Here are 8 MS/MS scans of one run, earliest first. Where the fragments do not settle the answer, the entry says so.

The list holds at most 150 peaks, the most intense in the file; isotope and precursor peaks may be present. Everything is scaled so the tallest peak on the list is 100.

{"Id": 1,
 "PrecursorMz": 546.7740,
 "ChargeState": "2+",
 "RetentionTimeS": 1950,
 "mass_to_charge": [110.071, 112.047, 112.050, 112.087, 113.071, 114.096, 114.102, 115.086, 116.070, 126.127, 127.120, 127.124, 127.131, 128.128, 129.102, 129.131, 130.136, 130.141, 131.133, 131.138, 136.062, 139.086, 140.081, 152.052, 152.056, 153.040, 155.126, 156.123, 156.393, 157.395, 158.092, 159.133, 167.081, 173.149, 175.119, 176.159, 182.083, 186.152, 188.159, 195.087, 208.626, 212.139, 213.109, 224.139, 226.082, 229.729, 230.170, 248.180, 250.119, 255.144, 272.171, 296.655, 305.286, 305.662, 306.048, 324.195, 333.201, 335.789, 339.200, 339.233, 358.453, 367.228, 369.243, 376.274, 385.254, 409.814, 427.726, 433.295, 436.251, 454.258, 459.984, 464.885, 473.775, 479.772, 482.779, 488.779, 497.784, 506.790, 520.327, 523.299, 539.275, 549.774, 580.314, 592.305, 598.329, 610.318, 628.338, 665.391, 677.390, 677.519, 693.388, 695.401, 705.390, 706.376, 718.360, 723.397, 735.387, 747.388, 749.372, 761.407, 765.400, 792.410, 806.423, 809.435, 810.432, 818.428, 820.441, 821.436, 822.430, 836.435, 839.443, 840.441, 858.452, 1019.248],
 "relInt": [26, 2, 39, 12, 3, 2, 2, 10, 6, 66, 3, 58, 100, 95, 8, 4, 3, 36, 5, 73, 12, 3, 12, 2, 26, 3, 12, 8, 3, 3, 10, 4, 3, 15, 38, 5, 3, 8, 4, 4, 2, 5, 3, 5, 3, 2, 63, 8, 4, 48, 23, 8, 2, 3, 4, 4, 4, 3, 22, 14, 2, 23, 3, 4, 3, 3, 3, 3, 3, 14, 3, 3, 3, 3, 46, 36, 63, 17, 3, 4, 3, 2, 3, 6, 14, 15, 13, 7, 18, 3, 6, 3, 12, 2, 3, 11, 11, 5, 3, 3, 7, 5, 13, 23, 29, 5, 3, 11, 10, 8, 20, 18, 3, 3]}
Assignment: (+229.16)-HSSS(+79.97)LPR 0.55; alternatively (+229.16)-HSS(+79.97)SLPR 0.40
Precursor neutral mass: 1091.533 Da
Explained peaks for the leading candidate: 175.119 is y1, 272.171 is y2, 385.254 is y3, 367.228 is b1, 454.258 is b2, 158.092 is y1-NH3, 255.144 is y2-NH3, 628.338 is y6-H3PO4, 436.251 is b2-H2O, 610.318 is b4-H3PO4, 305.662 is b4-H3PO4++, 723.397 is b5-H3PO4, 820.441 is b6-H3PO4, 339.233 is a1, 497.784 is p-H3PO4++, 110.071 is imm(H), 112.087 is imm(R-NH3), 230.170 is whole tag, 126.127 is reporter ion, 127.120 is reporter ion, 127.124 is reporter ion, 127.131 is reporter ion, 128.128 is reporter ion, 129.131 is reporter ion, 130.136 is reporter ion, 130.141 is reporter ion, 131.133 is reporter ion, 131.138 is reporter ion

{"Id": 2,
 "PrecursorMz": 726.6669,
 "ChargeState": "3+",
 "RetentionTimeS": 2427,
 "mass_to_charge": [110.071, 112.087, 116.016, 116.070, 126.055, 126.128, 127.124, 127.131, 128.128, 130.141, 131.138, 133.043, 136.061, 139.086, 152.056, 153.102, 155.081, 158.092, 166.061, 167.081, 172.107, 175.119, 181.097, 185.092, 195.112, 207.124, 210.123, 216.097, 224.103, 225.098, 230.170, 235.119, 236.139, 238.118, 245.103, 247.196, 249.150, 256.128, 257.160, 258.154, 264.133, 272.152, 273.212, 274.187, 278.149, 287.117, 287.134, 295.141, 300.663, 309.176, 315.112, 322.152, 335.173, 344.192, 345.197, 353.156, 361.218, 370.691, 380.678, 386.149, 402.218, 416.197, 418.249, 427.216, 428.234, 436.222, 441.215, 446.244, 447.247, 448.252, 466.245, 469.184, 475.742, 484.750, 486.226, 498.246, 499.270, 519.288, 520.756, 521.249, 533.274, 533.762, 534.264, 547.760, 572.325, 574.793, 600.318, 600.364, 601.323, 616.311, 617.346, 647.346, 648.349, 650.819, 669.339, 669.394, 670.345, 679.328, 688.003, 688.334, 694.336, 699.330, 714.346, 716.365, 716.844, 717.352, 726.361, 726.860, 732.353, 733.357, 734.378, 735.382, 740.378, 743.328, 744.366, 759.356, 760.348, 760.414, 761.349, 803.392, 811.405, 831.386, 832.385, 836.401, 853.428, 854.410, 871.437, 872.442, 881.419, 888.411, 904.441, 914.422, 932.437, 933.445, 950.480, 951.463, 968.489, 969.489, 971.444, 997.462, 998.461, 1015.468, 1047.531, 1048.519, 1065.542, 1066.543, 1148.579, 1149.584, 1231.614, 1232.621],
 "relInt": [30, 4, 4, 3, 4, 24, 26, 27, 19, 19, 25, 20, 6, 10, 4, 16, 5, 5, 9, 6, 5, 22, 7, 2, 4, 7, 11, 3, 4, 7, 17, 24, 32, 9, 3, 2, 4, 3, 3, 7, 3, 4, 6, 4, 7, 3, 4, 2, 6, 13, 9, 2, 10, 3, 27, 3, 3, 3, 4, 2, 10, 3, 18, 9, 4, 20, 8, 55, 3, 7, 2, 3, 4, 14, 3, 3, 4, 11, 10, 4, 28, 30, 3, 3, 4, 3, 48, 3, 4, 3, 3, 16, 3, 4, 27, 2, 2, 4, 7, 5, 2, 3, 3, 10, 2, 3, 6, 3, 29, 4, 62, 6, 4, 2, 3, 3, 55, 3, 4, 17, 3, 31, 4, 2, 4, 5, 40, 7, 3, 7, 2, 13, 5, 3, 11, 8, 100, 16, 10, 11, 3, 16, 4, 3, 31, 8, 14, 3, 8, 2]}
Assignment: (+229.16)-DTPGC(+57.02)ATT(+79.97)PPHSQASSVR 0.98
Chemical formula: C83[13C]4H142N26[15N]O34PS
Precursor error: +0.6 ppm
Matched intensity: 73%
Precursor neutral mass: 2176.979 Da
Explained peaks: 175.119 is y1, 274.187 is y2, 361.218 is y3, 448.252 is y4, 519.288 is y5, 647.346 is y6, 734.378 is y7, 871.437 is y8, 436.222 is y8++, 968.489 is y9, 484.750 is y9++, 1065.542 is y10, 533.274 is y10++, 345.197 is b1, 446.244 is b2, 600.318 is b4, 760.348 is b5, 831.386 is b6, 932.437 is b7, 158.092 is y1-NH3, 257.160 is y2-NH3, 344.192 is y3-NH3, 172.107 is y3-H2O++, 716.365 is y7-H2O, 717.352 is y7-NH3, 853.428 is y8-H2O, 854.410 is y8-NH3, 427.216 is y8-H2O++, 950.480 is y9-H2O, 951.463 is y9-NH3, 475.742 is y9-H2O++, 1047.531 is y10-H2O, 1048.519 is y10-NH3, 1148.579 is y11-H3PO4, 574.793 is y11-H3PO4++, 428.234 is b2-H2O, 914.422 is b7-H2O, 1015.468 is b8-H3PO4, 418.249 is a2, 572.325 is a4, 732.353 is a5, 803.392 is a6, 904.441 is a7, 155.081 is internal PG, 195.112 is internal PP, 207.124 is internal PH-CO, 216.097 is internal SQ, 225.098 is internal HS, 235.119 is internal PH, 238.118 is internal TPG-H2O, 256.128 is internal TPG, 287.134 is internal SQA, 315.112 is internal PGC(+57.02), 322.152 is internal PHS, 353.156 is internal HSQ, 386.149 is internal PGC(+57.02)A, 521.249 is internal PHSQA, 110.071 is imm(H), 112.087 is imm(R-NH3), 133.043 is imm(C(cam)), 230.170 is whole tag, 126.128 is reporter ion, 127.124 is reporter ion, 127.131 is reporter ion, 128.128 is reporter ion, 130.141 is reporter ion, 131.138 is reporter ion, 447.247 is b2 isotope, 601.323 is b4 isotope, 648.349 is y6 isotope, 733.357 is a5 isotope, 735.382 is y7 isotope, 761.349 is b5 isotope, 832.385 is b6 isotope, 872.442 is y8 isotope, 933.445 is b7 isotope, 969.489 is y9 isotope, 1066.543 is y10 isotope, 1149.584 is y11-H3PO4 isotope

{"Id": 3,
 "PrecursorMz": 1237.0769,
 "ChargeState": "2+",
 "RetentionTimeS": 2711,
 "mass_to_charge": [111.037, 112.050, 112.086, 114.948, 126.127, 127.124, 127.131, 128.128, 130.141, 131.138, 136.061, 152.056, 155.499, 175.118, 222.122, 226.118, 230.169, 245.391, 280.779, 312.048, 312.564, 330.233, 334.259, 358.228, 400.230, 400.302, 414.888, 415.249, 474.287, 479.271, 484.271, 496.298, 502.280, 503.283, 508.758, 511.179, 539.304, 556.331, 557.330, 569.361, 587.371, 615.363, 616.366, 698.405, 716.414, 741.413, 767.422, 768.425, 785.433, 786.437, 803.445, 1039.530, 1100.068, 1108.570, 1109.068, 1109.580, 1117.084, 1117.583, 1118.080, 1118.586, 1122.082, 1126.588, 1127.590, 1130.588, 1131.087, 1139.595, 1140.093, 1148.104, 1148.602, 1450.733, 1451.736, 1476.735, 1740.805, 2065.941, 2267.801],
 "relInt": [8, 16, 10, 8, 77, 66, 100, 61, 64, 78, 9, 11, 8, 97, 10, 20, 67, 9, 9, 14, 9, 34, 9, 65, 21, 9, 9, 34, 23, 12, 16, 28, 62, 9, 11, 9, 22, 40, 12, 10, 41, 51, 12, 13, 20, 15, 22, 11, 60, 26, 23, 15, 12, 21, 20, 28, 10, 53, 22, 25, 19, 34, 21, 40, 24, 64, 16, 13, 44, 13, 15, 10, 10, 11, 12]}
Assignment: (+229.16)-QGSITSPQANEQS(+79.97)VT(+79.97)PQRR 0.75; alternatively (+229.16)-QGSITS(+79.97)PQANEQSVT(+79.97)PQRR 0.15
Precursor neutral mass: 2472.139 Da
Explained peaks for the leading candidate: 175.118 is y1, 556.331 is y4, 358.228 is b1, 415.249 is b2, 502.280 is b3, 615.363 is b4, 716.414 is b5, 803.445 is b6, 539.304 is y4-NH3, 484.271 is b3-H2O, 698.405 is b5-H2O, 785.433 is b6-H2O, 330.233 is a1, 474.287 is a3, 587.371 is a4, 226.118 is internal PQ, 112.086 is imm(R-NH3), 230.169 is whole tag, 126.127 is reporter ion, 127.124 is reporter ion, 127.131 is reporter ion, 128.128 is reporter ion, 130.141 is reporter ion, 131.138 is reporter ion, 503.283 is b3 isotope, 557.330 is y4 isotope, 616.366 is b4 isotope, 786.437 is b6-H2O isotope

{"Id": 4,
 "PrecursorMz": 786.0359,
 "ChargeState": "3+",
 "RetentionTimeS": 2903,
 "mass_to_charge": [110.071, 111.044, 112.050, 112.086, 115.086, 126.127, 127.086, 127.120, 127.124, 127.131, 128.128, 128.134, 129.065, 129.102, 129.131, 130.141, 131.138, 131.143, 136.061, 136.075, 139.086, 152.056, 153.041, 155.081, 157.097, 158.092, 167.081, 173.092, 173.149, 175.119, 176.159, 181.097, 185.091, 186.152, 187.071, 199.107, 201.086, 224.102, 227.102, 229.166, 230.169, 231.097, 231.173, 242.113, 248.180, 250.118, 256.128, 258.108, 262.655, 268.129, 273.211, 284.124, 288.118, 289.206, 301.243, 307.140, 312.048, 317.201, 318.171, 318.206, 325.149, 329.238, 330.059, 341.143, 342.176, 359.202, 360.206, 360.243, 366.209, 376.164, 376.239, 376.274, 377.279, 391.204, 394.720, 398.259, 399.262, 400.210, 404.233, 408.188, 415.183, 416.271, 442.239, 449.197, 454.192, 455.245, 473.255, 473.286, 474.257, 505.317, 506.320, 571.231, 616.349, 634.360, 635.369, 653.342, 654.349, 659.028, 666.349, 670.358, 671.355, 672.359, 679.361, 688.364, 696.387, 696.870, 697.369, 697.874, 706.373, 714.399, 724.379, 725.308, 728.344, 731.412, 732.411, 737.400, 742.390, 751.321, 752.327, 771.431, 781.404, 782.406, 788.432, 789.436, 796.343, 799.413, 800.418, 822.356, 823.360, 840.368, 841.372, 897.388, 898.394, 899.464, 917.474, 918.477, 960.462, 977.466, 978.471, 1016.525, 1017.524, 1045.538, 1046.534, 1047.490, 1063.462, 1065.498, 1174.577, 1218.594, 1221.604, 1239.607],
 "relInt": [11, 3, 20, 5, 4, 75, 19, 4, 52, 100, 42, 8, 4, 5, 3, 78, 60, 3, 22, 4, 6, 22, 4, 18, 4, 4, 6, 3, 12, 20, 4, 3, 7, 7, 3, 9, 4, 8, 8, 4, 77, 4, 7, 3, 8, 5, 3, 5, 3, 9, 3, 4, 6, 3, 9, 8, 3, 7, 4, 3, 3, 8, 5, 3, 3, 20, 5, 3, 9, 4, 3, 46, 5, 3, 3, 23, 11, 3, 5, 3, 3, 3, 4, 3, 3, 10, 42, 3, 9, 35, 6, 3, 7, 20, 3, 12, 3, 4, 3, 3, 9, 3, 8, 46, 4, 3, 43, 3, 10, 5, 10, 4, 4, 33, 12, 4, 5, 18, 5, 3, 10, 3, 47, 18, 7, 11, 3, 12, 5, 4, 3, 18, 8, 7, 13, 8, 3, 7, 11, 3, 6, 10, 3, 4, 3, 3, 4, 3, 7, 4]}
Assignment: (+229.16)-SSS(+79.97)PTAGPSTEGAEGPEEK(+229.16) 0.98
Chemical formula: C89[13C]8H157N22[15N]2O41P
Precursor error: -1.1 ppm
Matched intensity: 60%
Precursor neutral mass: 2355.086 Da
Explained peaks: 376.274 is y1, 505.317 is y2, 634.360 is y3, 731.412 is y4, 366.209 is y4++, 788.432 is y5, 394.720 is y5++, 917.474 is y6, 1045.538 is y8, 1174.577 is y9, 317.201 is b1, 404.233 is b2, 571.231 is b3, 840.368 is b6, 897.388 is b7, 616.349 is y3-H2O, 899.464 is y6-H2O, 473.255 is b3-H3PO4, 671.355 is b5-H3PO4, 751.321 is b5-H2O, 742.390 is b6-H3PO4, 822.356 is b6-H2O, 799.413 is b7-H3PO4, 1063.462 is b9-H2O, 289.206 is a1, 376.239 is a2, 224.102 is internal GPS-H2O, 242.113 is internal GPS, 258.108 is internal EGA, 284.124 is internal EGP, 288.118 is internal TEG, 415.183 is internal PSTE, 230.169 is whole tag, 126.127 is reporter ion, 127.120 is reporter ion, 127.124 is reporter ion, 127.131 is reporter ion, 128.128 is reporter ion, 128.134 is reporter ion, 129.131 is reporter ion, 130.141 is reporter ion, 131.138 is reporter ion, 131.143 is reporter ion, 231.173 is whole tag isotope, 318.206 is b1 isotope, 377.279 is y1 isotope, 474.257 is b3-H3PO4 isotope, 506.320 is y2 isotope, 635.369 is y3 isotope, 672.359 is b5-H3PO4 isotope, 732.411 is y4 isotope, 752.327 is b5-H2O isotope, 789.436 is y5 isotope, 800.418 is b7-H3PO4 isotope, 823.360 is b6-H2O isotope, 841.372 is b6 isotope, 898.394 is b7 isotope, 918.477 is y6 isotope, 1046.534 is y8 isotope

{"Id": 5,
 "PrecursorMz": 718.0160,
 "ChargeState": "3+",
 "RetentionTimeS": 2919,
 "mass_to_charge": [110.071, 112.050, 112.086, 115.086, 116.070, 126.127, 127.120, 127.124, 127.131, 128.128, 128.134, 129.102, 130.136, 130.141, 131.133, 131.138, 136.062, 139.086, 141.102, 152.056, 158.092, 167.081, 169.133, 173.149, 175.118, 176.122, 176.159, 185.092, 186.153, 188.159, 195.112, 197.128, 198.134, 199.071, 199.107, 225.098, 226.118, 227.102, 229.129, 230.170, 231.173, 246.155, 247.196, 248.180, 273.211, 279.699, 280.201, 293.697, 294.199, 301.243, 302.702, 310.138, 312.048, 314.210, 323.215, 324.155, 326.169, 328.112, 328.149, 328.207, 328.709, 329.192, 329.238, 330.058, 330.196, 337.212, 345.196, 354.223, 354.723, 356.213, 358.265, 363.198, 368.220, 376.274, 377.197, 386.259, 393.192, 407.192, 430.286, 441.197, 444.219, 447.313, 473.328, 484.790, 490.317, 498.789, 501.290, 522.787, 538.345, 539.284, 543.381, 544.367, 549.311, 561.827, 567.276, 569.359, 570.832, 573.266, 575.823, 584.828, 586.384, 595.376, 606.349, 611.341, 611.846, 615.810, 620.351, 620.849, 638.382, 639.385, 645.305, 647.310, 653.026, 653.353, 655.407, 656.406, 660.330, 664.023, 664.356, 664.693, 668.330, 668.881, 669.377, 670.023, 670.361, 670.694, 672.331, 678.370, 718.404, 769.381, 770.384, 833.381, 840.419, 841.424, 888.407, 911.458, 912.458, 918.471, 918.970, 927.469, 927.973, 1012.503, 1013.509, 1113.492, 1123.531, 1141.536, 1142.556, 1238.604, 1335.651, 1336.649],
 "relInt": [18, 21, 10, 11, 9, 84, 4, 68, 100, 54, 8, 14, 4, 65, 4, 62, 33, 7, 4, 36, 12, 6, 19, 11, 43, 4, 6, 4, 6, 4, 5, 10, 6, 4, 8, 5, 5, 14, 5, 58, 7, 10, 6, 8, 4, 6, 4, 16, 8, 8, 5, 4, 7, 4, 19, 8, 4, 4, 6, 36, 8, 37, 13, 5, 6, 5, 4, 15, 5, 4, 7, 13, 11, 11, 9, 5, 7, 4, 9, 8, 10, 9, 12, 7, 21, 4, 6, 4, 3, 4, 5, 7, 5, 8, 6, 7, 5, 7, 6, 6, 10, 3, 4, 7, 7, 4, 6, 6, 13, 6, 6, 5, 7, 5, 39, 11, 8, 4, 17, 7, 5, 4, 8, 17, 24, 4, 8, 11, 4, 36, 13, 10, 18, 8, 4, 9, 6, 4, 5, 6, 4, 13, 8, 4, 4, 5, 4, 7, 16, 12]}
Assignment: (+229.16)-VTRS(+79.97)PPETAAPVEDM(+15.99)AR 0.85; alternatively (+229.16)-VTRSPPET(+79.97)AAPVEDM(+15.99)AR 0.15
Chemical formula: C84[13C]4H148N24[15N]O33PS
Precursor error: +1.3 ppm
Matched intensity: 59%
Precursor neutral mass: 2151.026 Da
Explained peaks for the leading candidate: 175.118 is y1, 246.155 is y2, 393.192 is y3, 833.381 is y7, 329.238 is b1, 430.286 is b2, 586.384 is b3, 293.697 is b3++, 377.197 is b4++, 660.330 is b10++, 158.092 is y1-NH3, 229.129 is y2-NH3, 329.192 is y3-CH4SO, 444.219 is y4-CH4SO, 573.266 is y5-CH4SO, 672.331 is y6-CH4SO, 769.381 is y7-CH4SO, 840.419 is y8-CH4SO, 911.458 is y9-CH4SO, 1012.503 is y10-CH4SO, 1238.604 is y12-CH4SO, 1335.651 is y13-CH4SO, 569.359 is b3-NH3, 655.407 is b4-H3PO4, 328.207 is b4-H3PO4++, 575.823 is b9-H3PO4++, 615.810 is b9-H2O++, 611.341 is b10-H3PO4++, 301.243 is a1, 310.138 is internal PET-H2O, 324.155 is internal PPE, 326.169 is internal PVE, 328.149 is internal PET, 441.197 is internal PVED, 567.276 is internal PPETAA, 112.086 is imm(R-NH3), 230.170 is whole tag, 126.127 is reporter ion, 127.120 is reporter ion, 127.124 is reporter ion, 127.131 is reporter ion, 128.128 is reporter ion, 128.134 is reporter ion, 130.136 is reporter ion, 130.141 is reporter ion, 131.133 is reporter ion, 131.138 is reporter ion, 176.122 is y1 isotope, 231.173 is whole tag isotope, 294.199 is b3++ isotope, 328.709 is b4-H3PO4++ isotope, 330.196 is y3-CH4SO isotope, 611.846 is b10-H3PO4++ isotope, 656.406 is b4-H3PO4 isotope, 770.384 is y7-CH4SO isotope, 841.424 is y8-CH4SO isotope, 912.458 is y9-CH4SO isotope, 1013.509 is y10-CH4SO isotope, 1336.649 is y13-CH4SO isotope

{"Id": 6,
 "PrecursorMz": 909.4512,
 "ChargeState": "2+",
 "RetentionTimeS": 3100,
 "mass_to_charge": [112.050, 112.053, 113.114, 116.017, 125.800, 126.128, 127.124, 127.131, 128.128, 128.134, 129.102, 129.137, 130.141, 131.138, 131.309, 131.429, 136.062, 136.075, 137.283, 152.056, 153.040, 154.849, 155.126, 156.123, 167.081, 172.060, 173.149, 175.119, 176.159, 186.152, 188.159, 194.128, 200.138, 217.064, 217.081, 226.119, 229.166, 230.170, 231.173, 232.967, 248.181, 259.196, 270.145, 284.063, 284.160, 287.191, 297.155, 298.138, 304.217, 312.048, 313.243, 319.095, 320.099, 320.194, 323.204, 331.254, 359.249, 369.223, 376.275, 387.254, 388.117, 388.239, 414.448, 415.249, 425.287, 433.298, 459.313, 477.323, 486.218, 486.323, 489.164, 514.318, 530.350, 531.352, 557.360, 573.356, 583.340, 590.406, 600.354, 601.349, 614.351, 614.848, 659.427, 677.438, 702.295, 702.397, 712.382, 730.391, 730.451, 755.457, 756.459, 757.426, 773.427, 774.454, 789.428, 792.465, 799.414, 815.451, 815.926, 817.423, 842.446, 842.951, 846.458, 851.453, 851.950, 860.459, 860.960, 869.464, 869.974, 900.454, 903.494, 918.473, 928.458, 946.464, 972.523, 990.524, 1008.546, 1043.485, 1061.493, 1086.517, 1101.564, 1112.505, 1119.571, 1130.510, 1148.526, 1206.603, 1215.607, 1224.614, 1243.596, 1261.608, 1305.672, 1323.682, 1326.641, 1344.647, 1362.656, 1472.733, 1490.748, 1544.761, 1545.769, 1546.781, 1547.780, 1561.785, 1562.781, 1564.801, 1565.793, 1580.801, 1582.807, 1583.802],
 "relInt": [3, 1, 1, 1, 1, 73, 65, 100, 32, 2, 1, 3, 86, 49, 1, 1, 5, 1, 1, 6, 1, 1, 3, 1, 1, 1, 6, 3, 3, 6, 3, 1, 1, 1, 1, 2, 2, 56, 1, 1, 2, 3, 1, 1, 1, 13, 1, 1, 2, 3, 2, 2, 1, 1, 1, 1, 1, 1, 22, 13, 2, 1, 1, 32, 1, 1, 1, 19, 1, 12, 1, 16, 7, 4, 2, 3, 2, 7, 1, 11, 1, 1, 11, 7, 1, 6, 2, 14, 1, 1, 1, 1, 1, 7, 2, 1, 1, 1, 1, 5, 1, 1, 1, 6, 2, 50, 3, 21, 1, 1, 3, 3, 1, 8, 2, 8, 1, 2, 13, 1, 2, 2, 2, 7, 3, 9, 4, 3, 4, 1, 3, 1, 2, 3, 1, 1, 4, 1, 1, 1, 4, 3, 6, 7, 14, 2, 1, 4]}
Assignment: (+229.16)-GQVSESEDS(+79.97)ITK(+229.16) 0.98
Chemical formula: C67[13C]8H127N16[15N]2O31P
Precursor error: +0.9 ppm
Matched intensity: 78%
Precursor neutral mass: 1816.888 Da
Explained peaks: 376.275 is y1, 477.323 is y2, 590.406 is y3, 287.191 is b1, 415.249 is b2, 514.318 is b3, 601.349 is b4, 730.391 is b5, 817.423 is b6, 946.464 is b7, 1061.493 is b8, 359.249 is y1-NH3, 459.313 is y2-H2O, 659.427 is y4-H3PO4, 774.454 is y5-H3PO4, 903.494 is y6-H3PO4, 990.524 is y7-H3PO4, 1119.571 is y8-H3PO4, 1206.603 is y9-H3PO4, 1305.672 is y10-H3PO4, 583.340 is b4-H2O, 712.382 is b5-H2O, 799.414 is b6-H2O, 928.458 is b7-H2O, 1043.485 is b8-H2O, 1130.510 is b9-H3PO4, 1243.596 is b10-H3PO4, 1344.647 is b11-H3PO4, 259.196 is a1, 387.254 is a2, 486.323 is a3, 573.356 is a4, 702.397 is a5, 789.428 is a6, 918.473 is a7, 860.459 is p-H3PO4++, 217.081 is internal SE, 230.170 is whole tag, 126.128 is reporter ion, 127.124 is reporter ion, 127.131 is reporter ion, 128.128 is reporter ion, 128.134 is reporter ion, 129.137 is reporter ion, 130.141 is reporter ion, 131.138 is reporter ion, 231.173 is whole tag isotope, 860.960 is p-H3PO4++ isotope

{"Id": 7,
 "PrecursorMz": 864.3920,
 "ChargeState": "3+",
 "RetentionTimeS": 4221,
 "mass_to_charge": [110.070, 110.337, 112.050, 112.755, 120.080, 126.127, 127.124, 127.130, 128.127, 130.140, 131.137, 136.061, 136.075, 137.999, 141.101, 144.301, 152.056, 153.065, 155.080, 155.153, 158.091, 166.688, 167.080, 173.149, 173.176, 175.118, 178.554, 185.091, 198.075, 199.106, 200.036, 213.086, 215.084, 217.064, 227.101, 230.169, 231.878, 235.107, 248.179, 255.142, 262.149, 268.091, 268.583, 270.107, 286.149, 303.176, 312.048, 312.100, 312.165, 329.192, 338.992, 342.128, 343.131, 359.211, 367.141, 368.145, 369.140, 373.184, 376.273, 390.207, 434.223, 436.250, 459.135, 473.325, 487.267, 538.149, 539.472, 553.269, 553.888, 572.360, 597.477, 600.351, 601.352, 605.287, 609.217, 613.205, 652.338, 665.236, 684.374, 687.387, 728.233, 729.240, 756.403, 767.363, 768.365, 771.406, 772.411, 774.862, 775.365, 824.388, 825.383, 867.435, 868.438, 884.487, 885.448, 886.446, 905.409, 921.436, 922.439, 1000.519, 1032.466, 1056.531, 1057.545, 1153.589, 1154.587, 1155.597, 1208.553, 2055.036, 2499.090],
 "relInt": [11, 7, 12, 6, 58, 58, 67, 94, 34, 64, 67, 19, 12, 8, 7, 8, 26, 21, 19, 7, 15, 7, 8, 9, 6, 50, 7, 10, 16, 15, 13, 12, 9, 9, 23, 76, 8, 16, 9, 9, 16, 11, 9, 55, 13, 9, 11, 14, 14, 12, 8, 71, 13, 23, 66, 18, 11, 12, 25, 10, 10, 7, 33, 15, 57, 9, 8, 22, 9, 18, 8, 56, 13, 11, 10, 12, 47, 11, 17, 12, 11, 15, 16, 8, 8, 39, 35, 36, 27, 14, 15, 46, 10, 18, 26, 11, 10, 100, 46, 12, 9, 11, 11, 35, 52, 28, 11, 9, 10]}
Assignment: (+229.16)-EQISS(+79.97)EPEDFAQPGDVYSQR 0.90; alternatively (+229.16)-EQIS(+79.97)SEPEDFAQPGDVYSQR 0.05
Chemical formula: C105[13C]4H165N27[15N]O43P
Precursor error: +4.4 ppm
Matched intensity: 52%
Precursor neutral mass: 2590.154 Da
Explained peaks for the leading candidate: 175.118 is y1, 303.176 is y2, 390.207 is y3, 553.269 is y4, 652.338 is y5, 767.363 is y6, 824.388 is y7, 921.436 is y8, 359.211 is b1, 487.267 is b2, 600.351 is b3, 687.387 is b4, 158.091 is y1-NH3, 286.149 is y2-NH3, 373.184 is y3-NH3, 1032.466 is y9-NH3, 756.403 is b5-H3PO4, 885.448 is b6-H3PO4, 572.360 is a3, 270.107 is internal PGD, 342.128 is internal PED, 120.080 is imm(F), 136.075 is imm(Y), 230.169 is whole tag, 126.127 is reporter ion, 127.124 is reporter ion, 127.130 is reporter ion, 128.127 is reporter ion, 130.140 is reporter ion, 131.137 is reporter ion, 343.131 is internal PED isotope, 601.352 is b3 isotope, 886.446 is b6-H3PO4 isotope, 922.439 is y8 isotope

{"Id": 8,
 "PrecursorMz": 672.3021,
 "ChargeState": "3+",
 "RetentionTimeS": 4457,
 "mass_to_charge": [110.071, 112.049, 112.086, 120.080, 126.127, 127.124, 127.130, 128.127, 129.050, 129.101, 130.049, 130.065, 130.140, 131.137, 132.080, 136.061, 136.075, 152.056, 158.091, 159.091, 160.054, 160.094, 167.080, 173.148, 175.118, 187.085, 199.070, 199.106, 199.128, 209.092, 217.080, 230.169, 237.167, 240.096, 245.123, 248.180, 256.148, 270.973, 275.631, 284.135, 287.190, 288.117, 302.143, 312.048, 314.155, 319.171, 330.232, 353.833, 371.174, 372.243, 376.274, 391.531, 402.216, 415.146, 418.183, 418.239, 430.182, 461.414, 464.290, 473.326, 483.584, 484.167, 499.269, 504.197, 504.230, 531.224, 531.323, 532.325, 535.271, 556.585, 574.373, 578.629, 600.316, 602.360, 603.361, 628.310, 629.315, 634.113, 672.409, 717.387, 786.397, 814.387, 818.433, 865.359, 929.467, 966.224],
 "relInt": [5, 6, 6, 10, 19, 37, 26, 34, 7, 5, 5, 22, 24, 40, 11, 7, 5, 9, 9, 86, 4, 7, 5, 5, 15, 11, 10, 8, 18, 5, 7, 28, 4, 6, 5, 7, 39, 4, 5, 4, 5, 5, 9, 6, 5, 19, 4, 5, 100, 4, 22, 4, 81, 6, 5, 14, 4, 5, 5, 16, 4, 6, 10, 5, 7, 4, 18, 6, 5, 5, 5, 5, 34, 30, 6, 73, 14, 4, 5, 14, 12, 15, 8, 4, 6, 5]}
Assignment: (+229.16)-GDPEWSS(+79.97)ETDALVGSR 0.60; alternatively (+229.16)-GDPEWS(+79.97)SETDALVGSR 0.35
Precursor neutral mass: 2013.884 Da
Explained peaks for the leading candidate: 175.118 is y1, 319.171 is y3, 418.239 is y4, 531.323 is y5, 602.360 is y6, 717.387 is y7, 818.433 is y8, 287.190 is b1, 402.216 is b2, 499.269 is b3, 628.310 is b4, 814.387 is b5, 158.091 is y1-NH3, 245.123 is y2-NH3, 302.143 is y3-NH3, 929.467 is y9-H2O, 600.316 is a4, 786.397 is a5, 199.070 is internal TD-H2O, 217.080 is internal TD, 288.117 is internal TDA, 112.086 is imm(R-NH3), 159.091 is imm(W), 230.169 is whole tag, 126.127 is reporter ion, 127.124 is reporter ion, 127.130 is reporter ion, 128.127 is reporter ion, 130.140 is reporter ion, 131.137 is reporter ion, 160.094 is imm(W) isotope, 532.325 is y5 isotope, 603.361 is y6 isotope, 629.315 is b4 isotope

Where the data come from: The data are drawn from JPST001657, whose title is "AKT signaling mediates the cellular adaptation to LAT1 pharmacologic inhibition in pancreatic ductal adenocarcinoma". Species sampled: Homo sapiens. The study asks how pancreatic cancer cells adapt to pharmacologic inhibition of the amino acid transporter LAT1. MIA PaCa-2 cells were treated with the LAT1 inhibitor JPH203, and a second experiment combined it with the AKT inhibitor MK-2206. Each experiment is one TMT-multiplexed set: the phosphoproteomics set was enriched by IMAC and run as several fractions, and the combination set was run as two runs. Proteins were subjected to digestion with trypsin. MS used: Q Exactive.